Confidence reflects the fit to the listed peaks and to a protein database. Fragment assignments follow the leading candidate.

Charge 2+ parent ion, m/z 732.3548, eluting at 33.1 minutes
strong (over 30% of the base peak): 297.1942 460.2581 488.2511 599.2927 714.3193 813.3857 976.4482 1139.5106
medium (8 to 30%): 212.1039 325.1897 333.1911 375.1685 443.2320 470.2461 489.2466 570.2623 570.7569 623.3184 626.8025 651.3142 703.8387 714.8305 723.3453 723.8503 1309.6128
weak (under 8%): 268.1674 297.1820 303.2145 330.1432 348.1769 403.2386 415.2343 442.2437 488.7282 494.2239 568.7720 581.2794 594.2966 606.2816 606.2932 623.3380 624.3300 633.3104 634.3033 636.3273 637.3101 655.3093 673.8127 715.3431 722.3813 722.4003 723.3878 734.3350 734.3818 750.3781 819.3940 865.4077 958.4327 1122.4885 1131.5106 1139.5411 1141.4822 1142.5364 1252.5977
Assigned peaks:
212.1039,b3
268.1674,internal PGL
297.1942,a4
325.1897,b4
333.1911,y3
460.2581,a5
470.2461,y4
488.2511,b5
488.7282,y8 2+
570.2623,y9 2+
581.2794,y5-H2O
594.2966,internal PGLYY
599.2927,y5
623.3184,a6
626.8025,y10 2+
633.3104,b6-H2O
651.3142,b6
655.3093,y11 2+
703.8387,y12 2+
714.3193,y6
723.3453,parent-H2O 2+
723.8503,parent-H2O 2+ iso1
750.3781,b7
813.3857,y7
865.4077,b8
958.4327,y8-H2O
976.4482,y8
1122.4885,y9-NH3
1131.5106,b10
1139.5106,y9
1252.5977,y10
1309.6128,y11
Top candidate: GPGLYYVDEHGTR
Est. probability: 0.99
Calculated monoisotopic mass: 1462.6841 Da
Precursor error: +7.5 ppm
Share of listed intensity explained: 81%
Bond coverage: 10 of 12
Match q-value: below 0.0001
Source protein: Proteasome subunit beta type-8 (PSMB8, P28062)
Position in protein: 180-192

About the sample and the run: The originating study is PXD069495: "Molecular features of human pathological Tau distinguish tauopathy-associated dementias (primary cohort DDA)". Organism(s): Homo sapiens. The protease here was trypsin. What were the spectra measured on? timsTOF Pro.